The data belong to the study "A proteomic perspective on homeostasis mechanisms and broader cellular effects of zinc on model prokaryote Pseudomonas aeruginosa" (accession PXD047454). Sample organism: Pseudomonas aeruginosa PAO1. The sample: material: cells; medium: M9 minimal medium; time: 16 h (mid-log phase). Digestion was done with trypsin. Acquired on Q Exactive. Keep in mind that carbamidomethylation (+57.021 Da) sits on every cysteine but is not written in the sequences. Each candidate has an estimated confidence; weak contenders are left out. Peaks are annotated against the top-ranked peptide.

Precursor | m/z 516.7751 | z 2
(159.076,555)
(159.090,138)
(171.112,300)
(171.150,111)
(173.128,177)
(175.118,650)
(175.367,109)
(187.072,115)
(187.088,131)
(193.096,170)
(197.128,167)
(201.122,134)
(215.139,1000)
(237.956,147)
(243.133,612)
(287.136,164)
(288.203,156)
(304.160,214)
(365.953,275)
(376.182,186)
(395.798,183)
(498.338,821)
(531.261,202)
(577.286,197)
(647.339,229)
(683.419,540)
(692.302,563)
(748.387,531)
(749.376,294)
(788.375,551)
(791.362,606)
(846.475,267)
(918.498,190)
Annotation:
m/z 498.338: y4
m/z 175.118: y1
m/z 159.076: a2
m/z 683.419: y6
m/z 846.475: y7
m/z 288.203: y2
m/z 187.072: b2
Possible sequences:
1) DAYGQPLLR (near certain, 98%)
Chemical formula: C46H73N13O14; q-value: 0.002; Protein's organism: Pseudomonas aeruginosa; Precursor neutral mass: 1031.536 Da